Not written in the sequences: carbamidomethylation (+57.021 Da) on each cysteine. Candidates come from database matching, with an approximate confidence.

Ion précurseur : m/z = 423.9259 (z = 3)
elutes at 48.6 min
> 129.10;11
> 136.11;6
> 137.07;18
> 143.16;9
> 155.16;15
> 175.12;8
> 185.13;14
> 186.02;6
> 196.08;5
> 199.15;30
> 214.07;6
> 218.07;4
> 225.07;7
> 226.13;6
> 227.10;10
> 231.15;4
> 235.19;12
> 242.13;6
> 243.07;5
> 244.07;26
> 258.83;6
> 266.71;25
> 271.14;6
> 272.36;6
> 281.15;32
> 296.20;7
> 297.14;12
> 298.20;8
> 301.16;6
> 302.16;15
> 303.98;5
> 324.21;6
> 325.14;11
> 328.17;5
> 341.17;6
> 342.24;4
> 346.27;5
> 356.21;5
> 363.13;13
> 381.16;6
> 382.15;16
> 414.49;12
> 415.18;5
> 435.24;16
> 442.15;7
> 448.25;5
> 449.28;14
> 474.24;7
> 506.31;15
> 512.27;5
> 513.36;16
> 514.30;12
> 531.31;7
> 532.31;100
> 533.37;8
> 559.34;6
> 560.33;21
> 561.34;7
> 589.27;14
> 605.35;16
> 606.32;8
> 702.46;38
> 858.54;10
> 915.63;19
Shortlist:
1) ILQGGVGIPHIR[Label:13C(6)15N(4)], 0.99
PTMs: a heavy SILAC label on R12 | Elemental formula: C51[13C]6H98N14[15N]4O14 | Calculated mass: 1268.7593 Da | From protein: Casein kinase I isoform alpha (CSNK1A1, P48729)
Peak labels: 185.13 -> y(1), 199.15 -> a(2), 227.10 -> b(2), 235.19 -> b(5)++ or y(6)+++, 266.71 -> y(4)++, 281.15 -> y(2)-NH3, 298.20 -> y(2), 435.24 -> y(3), 532.31 -> y(4), 533.37 -> y(4) 13C, 702.46 -> y(6), 858.54 -> y(8), 915.63 -> y(9)

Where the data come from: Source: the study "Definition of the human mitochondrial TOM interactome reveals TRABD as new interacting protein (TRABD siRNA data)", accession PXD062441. The sample originates from Homo sapiens. Sample details: strain: HEK293 Flp-In T-REx; material: whole cell lysate; medium: SILAC DMEM high glucose with 10% dialyzed FBS; time: 72 h after siRNA transfection; silac mix: TRABD siRNA versus non-targeting siRNA. enzyme=trypsin. Fragmentation: HCD; instrument: Orbitrap Ascend. Fragment masses are of low resolution, good to about 0.5 m/z.